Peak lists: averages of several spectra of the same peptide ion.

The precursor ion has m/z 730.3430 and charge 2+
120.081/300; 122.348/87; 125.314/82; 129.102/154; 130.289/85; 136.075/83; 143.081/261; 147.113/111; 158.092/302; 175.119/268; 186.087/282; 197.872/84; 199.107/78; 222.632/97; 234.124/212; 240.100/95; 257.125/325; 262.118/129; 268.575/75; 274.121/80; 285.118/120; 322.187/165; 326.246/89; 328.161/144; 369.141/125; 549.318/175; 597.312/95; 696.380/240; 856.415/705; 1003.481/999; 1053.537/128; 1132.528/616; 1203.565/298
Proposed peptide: AANAEFC[Carbamidomethyl]FNLFR
Confidence: 0.99
Molecular formula: C66H94N18O18S
Theoretical neutral mass: 1458.6714 Da
Matched intensity: 78%
Cleavages seen: 9 of 11
Order not fixed by the main ion series: N9-L10
Peaks accounted for:
imm F	120.081
b2	143.081
y1-NH3	158.092
y1	175.119
int. AN	186.087
int. FN-CO	234.124
b3-NH3	240.100
b3	257.125
int. FN	262.118
y2	322.187
b4	328.161
y4	549.318
y5	696.380
y6	856.415
y7	1003.481
y8	1132.528
y9	1203.565

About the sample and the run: Origin (species): Homo sapiens. The spectra were recorded with HCD fragmentation.